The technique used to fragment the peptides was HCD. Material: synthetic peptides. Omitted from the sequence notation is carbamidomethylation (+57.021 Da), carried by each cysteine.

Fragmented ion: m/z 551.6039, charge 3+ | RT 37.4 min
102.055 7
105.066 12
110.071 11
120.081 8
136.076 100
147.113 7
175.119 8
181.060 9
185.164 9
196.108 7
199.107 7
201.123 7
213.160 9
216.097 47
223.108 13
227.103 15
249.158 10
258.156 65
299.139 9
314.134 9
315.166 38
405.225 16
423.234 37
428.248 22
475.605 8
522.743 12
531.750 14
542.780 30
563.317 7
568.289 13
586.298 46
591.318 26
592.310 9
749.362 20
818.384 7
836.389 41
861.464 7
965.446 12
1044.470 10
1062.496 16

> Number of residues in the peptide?
The peptide is 13 residues long.

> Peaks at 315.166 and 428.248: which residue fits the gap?
Gap of 113.082 observed, consistent with residue mass 113.084 for leucine or isoleucine (L/I).

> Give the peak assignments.
175.12 y_1 +R, 423.23 y_3 +FT, 586.30 y_4 +Y, 749.36 y_5 +Y, 836.39 y_6 +S, 965.45 y_7 +E, 1062.50 y_8 +P, 531.75 y_8²⁺, 216.10 b_2 +SQ, 315.17 b_3 +V, 428.25 b_4 +I, 591.32 b_5 +Y, 258.16 y_2-H2O, 405.23 y_3-H2O, 568.29 y_4-H2O, 818.38 y_6-H2O, 1044.47 y_8-H2O, 522.74 y_8-H2O²⁺, 563.32 a_5, 185.16 internal VI-CO, 199.11 internal PE-CO, 213.16 internal VI, 227.10 internal PE, 314.13 internal PES, 102.06 E immonium, 120.08 F immonium, 136.08 Y immonium

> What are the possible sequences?
SQVIYPESYYFTR
Estimated confidence: almost certain, 99%

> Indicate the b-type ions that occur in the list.
b2, b3, b4 and b5.

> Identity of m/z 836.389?
m/z 836.389, ion y_6, the last 6 residues (SYYFTR), charge 1+.

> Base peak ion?
Peak at m/z 136.076, assigned Y immonium: the immonium ion of tyrosine.